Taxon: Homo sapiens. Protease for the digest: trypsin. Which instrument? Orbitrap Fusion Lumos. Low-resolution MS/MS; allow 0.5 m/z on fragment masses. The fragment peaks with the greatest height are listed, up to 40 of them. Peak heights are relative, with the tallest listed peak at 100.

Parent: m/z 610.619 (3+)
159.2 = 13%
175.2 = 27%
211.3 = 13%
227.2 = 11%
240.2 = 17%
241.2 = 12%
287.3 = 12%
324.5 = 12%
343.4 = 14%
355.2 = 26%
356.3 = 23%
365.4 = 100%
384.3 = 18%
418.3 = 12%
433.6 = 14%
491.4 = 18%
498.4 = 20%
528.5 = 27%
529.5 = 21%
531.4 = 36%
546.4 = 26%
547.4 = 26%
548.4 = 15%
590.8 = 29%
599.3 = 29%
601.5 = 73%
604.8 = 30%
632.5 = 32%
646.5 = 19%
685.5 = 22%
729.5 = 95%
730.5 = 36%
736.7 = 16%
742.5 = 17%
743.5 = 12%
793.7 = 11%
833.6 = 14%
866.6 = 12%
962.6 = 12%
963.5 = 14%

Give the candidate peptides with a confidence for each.
EDNSQFKDHPTLNER - 99%

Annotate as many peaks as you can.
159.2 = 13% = ?
175.2 = 27% = y1+
211.3 = 13% = ?
227.2 = 11% = b2-H2O+
240.2 = 17% = ?
241.2 = 12% = ?
287.3 = 12% = y2-NH3+
324.5 = 12% = ?
343.4 = 14% = ?
355.2 = 26% = ?
356.3 = 23% = ?
365.4 = 100% = y6++
384.3 = 18% = ?
418.3 = 12% = y3+
433.6 = 14% = ?
491.4 = 18% = y8++ or y12+++
498.4 = 20% = ?
528.5 = 27% = ?
529.5 = 21% = ?
531.4 = 36% = y4+
546.4 = 26% = a5+ or y9-H2O++
547.4 = 26% = ?
548.4 = 15% = ?
590.8 = 29% = b10-H2O++
599.3 = 29% = ?
601.5 = 73% = ?
604.8 = 30% = p-H2O+++
632.5 = 32% = y5+
646.5 = 19% = ?
685.5 = 22% = ?
729.5 = 95% = y6+
730.5 = 36% = y6+ M+1
736.7 = 16% = y12++
742.5 = 17% = ?
743.5 = 12% = ?
793.7 = 11% = y13++
833.6 = 14% = ?
866.6 = 12% = y7+
962.6 = 12% = ?
963.5 = 14% = ?

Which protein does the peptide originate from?
Serine/threonine-protein kinase tousled-like 1 (TLK1, Q9UKI8), residues 441 to 455.